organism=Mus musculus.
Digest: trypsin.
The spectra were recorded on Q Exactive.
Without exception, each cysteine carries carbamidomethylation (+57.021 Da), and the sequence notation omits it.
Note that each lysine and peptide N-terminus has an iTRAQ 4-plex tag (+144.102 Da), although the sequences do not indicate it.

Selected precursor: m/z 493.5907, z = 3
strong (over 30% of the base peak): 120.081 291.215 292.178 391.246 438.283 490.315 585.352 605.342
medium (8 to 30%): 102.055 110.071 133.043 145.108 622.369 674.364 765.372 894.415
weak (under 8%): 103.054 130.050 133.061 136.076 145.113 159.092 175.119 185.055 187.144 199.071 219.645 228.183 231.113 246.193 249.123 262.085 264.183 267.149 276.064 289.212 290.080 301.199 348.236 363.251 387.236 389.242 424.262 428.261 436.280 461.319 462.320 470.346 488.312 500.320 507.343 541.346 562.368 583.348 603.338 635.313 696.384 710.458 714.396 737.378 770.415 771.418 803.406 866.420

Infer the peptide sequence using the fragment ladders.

Neutral mass 1477.750 Da (precursor m/z 493.5907, 3+).

Series: y; read from: C-terminus; start: water plus a proton (19.018):
y1 291.215: +272.197 = K(+144.10)
y2 438.283: +147.068 = F
y3 585.352: +147.069 = F
y4 714.396: +129.044 = E
Last y ion to whole peptide (MH+): 764.36 = a gap, not read here

For the b series, read from the N-terminus and start from a proton (1.007):
b1 292.178: +291.171 = F with the terminal +144.10
b2 391.246: +99.068 = V
b3 490.315: +99.069 = V
b4 605.342: +115.027 = D
b5 765.372: +160.030 = C(+57.02)
b6 894.415: +129.043 = E
Spacing between the final b ion and MH+ minus water: 566.33 = a gap, not read here

The spectrum is assigned to FVVDCEFFK, calculated mass 1477.752 Da.

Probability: 0.99
Matched peaks: 102.055: immonium E | 120.081: immonium F | 133.043: immonium C(cam) | 145.108: cleaved tag | 219.645: y2²⁺ | 262.085: int(CE-CO) | 264.183: a1 | 276.064: int(DC) | 290.080: int(CE) | 291.215: y1 | 292.178: b1 | 363.251: a2 | 391.246: b2 | 438.283: y2 | 462.320: a3 | 490.315: b3 | 585.352: y3 | 605.342: b4 | 696.384: y4-H2O | 714.396: y4 | 737.378: a5 | 765.372: b5 | 866.420: a6 | 894.415: b6